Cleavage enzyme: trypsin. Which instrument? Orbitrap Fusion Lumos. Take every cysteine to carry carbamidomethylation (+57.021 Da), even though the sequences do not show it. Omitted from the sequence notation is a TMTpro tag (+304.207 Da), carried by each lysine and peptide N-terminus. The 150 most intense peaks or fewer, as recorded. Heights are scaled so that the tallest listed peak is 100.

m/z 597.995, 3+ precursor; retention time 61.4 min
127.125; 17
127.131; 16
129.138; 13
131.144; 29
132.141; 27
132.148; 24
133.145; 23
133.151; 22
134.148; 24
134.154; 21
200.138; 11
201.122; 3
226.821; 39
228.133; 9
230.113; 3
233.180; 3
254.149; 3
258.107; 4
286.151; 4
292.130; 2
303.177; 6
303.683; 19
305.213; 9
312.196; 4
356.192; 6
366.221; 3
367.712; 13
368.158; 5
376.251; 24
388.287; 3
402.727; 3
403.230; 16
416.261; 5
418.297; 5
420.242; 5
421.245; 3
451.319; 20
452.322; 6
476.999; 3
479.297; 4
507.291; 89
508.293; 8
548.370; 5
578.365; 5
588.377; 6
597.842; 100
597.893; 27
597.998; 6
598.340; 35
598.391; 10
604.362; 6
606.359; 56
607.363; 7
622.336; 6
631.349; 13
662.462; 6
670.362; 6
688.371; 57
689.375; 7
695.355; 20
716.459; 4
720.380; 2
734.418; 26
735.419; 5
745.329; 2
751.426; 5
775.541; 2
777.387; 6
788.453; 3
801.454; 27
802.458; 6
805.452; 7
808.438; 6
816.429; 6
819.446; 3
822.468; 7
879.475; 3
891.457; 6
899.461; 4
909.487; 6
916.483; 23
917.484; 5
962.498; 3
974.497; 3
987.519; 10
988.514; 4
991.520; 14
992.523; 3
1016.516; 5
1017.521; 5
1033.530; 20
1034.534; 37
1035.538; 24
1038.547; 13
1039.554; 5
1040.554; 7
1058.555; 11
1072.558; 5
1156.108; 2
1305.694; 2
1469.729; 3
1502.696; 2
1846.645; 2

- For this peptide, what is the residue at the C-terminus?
  R, arginine.

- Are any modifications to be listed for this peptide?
  Nope.

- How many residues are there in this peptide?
  14 residues long.

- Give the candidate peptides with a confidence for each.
  AMVQAADLGTNIQR
Certainty: 0.99

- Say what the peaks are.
  127.125 tag reporter | 127.131 tag reporter | 129.138 tag reporter | 131.144 tag reporter | 132.141 tag reporter | 132.148 tag reporter | 133.145 tag reporter | 133.151 tag reporter | 134.148 tag reporter | 134.154 tag reporter | 200.138 internal VQ-CO | 228.133 internal VQ | 258.107 internal AAD | 286.151 y2-NH3 | 303.177 y2 | 305.213 whole tag | 356.192 internal NIQ | 376.251 b1 | 416.261 y3 | 479.297 a2 | 507.291 b2 | 508.293 b2 iso1 | 578.365 a3 | 606.359 b3 | 607.363 b3 iso1 | 631.349 y5 | 670.362 y6-H2O | 688.371 y6 | 689.375 y6 iso1 | 734.418 b4 | 735.419 b4 iso1 | 801.454 y7 | 802.458 y7 iso1 | 805.452 b5 | 899.461 y8-NH3 | 916.483 y8 | 917.484 y8 iso1 | 974.497 b7-NH3 | 987.519 y9 | 988.514 y9 iso1 | 991.520 b7 | 992.523 b7 iso1 | 1040.554 y10-H2O | 1058.555 y10

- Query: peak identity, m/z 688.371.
  At m/z 688.371: y6, corresponding to the last 6 residues (GTNIQR), charge 1+.